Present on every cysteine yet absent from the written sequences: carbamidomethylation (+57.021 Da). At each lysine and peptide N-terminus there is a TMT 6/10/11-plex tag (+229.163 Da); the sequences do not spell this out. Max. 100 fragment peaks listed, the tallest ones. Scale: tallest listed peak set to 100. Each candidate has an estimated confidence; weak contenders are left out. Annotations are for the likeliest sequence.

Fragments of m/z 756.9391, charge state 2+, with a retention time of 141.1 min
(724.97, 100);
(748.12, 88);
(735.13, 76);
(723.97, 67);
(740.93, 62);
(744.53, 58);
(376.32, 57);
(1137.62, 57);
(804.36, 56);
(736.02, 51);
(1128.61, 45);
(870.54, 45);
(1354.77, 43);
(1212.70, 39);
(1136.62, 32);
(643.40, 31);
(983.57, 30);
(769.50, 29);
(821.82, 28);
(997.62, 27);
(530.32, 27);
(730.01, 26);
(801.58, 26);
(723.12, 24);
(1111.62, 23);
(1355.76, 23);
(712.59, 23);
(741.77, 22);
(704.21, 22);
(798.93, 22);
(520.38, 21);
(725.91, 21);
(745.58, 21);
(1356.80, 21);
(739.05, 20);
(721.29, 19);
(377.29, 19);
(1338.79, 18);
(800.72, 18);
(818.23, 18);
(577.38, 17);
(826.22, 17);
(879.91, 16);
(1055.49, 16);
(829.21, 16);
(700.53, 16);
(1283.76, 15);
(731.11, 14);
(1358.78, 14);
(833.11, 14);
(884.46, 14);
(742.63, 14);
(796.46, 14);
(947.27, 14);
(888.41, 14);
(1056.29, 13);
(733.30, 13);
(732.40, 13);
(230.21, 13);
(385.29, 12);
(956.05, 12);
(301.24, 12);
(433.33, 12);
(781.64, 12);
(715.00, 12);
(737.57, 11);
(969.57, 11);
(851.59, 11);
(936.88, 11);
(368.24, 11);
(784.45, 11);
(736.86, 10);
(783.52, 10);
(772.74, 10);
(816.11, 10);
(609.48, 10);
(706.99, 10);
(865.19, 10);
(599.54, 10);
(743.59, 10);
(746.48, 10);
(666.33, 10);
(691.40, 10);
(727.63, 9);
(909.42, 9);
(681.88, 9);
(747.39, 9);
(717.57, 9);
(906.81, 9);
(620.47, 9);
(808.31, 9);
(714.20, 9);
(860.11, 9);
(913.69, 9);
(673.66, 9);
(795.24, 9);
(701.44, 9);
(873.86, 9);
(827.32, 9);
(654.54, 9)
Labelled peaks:
b1: 301.24
y3-NH3: 368.24
y3: 385.29
b3: 530.32
b4: 643.40
y6: 712.59
b5: 744.53
b5 iso1: 745.58
p-H2O++: 748.12
y7: 769.50
b6-H2O: 783.52
b6-NH3: 784.45
b6: 801.58
y8: 870.54
y9: 983.57
b8: 997.62
y10: 1111.62
b9: 1128.61
y11: 1212.70
b11: 1338.79
Interpretation: ATQLTGPVMPIR, very high
Mods: only the fixed ones; Calculated monoisotopic mass: 1511.8697 Da; Mass error: -4.0 ppm; Intensity explained: 27%; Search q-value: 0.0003; Precursor neutral mass: 1511.864 Da

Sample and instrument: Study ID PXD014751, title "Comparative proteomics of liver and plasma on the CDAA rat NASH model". Species: Rattus norvegicus. The sample: strain: Han Wistar (RjHan:WI); time: 12 weeks on diet; diet: CDAA and CSAA animals mixed in one TMT plex. Protease: trypsin. Instrument = Orbitrap Fusion Lumos; fragmentation = CID. Low-resolution MS/MS; allow 0.5 m/z on fragment masses.